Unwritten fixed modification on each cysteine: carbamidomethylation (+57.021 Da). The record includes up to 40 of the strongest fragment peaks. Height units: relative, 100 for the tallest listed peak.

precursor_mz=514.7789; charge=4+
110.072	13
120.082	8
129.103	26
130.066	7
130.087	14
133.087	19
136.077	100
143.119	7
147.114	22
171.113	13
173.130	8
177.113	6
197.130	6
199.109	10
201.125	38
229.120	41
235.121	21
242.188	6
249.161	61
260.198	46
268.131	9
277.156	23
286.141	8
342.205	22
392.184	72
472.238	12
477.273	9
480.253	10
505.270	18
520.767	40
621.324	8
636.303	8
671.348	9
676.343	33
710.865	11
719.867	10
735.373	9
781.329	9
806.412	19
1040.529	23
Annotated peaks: 147.11 -> y1, 260.20 -> y2, 268.13 -> y4++, 636.30 -> y5, 735.37 -> y6, 806.41 -> y7, 472.24 -> y8++, 1040.53 -> y9, 520.77 -> y9++, 671.35 -> y12++, 719.87 -> y13++, 480.25 -> y13+++, 277.16 -> b2, 392.18 -> b3, 505.27 -> b4, 129.10 -> y1-H2O, 130.09 -> y1-NH3, 242.19 -> y2-H2O, 710.87 -> y13-H2O++, 249.16 -> a2, 477.27 -> a4, 143.12 -> internal-AV-CO, 171.11 -> internal-AV, 173.13 -> internal-SL-CO, 199.11 -> internal-PT, 201.13 -> internal-SL, 229.12 -> internal-ID, 235.12 -> internal-PH, 286.14 -> internal-PTS, 342.21 -> internal-IDL, 110.07 -> H immonium, 136.08 -> Y immonium
Sequences that fit:
* YIDLLPTSLPHAVTCDIK, firm
Monoisotopic mass: 2055.0711 Da
Bonds covered: 13 of 17
Protein match: Cytochrome P450 2C9 (CYP2C9, P11712)
Location: 358-375
Protein's organism: Homo sapiens
Observed mass: 2055.086 Da

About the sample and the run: The sample is from Homo sapiens. Sample conditions: method: Q Exactive, LC-MS/MS. The enzyme used for digestion was trypsin. The data were collected using HCD fragmentation.